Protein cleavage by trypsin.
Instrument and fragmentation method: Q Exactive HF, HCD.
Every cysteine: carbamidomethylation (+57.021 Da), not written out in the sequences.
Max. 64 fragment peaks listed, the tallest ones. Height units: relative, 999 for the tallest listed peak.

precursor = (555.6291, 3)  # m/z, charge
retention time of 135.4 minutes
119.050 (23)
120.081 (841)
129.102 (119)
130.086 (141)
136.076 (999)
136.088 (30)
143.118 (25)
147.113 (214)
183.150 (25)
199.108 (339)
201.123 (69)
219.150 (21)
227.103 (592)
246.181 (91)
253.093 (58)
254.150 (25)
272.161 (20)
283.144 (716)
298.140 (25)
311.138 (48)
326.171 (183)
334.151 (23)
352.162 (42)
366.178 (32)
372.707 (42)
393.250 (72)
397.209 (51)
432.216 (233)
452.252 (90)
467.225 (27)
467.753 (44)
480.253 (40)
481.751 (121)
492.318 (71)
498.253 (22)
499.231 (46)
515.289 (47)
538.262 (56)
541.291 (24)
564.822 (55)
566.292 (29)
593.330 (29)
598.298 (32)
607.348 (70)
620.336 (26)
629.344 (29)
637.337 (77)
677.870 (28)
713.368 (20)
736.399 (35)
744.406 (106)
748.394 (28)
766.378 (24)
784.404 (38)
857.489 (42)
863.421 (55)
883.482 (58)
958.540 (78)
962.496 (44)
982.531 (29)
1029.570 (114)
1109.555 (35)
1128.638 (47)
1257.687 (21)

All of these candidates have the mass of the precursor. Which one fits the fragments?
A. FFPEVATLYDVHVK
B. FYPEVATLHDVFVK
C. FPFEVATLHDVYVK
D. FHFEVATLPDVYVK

It's B: FYPEVATLHDVFVK. Looking at matched b and y ions, we get 3 for A, 17 for B, 3 for C and 3 for D.

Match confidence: very strong, 99%
Fragment ions: [(147.113, "y1"), (246.181, "y2"), (393.250, "y3"), (492.318, "y4"), (607.348, "y5"), (744.406, "y6"), (372.707, "y6 2+"), (857.489, "y7"), (958.540, "y8"), (1029.570, "y9"), (515.289, "y9 2+"), (1128.638, "y10"), (564.822, "y10 2+"), (1257.687, "y11"), (629.344, "y11 2+"), (677.870, "y12 2+"), (452.252, "y12 3+"), (311.138, "b2"), (129.102, "y1-H2O"), (130.086, "y1-NH3"), (620.336, "y11-H2O 2+"), (283.144, "a2"), (199.108, "internal-PE-CO"), (227.103, "internal-PE"), (253.093, "internal-HD"), (254.150, "internal-VAT-H2O"), (272.161, "internal-VAT"), (326.171, "internal-PEV"), (352.162, "internal-HDV"), (366.178, "internal-LHD"), (397.209, "internal-PEVA"), (467.225, "internal-TLHD"), (498.253, "internal-PEVAT"), (499.231, "internal-HDVF"), (120.081, "immonium F"), (136.076, "immonium Y")]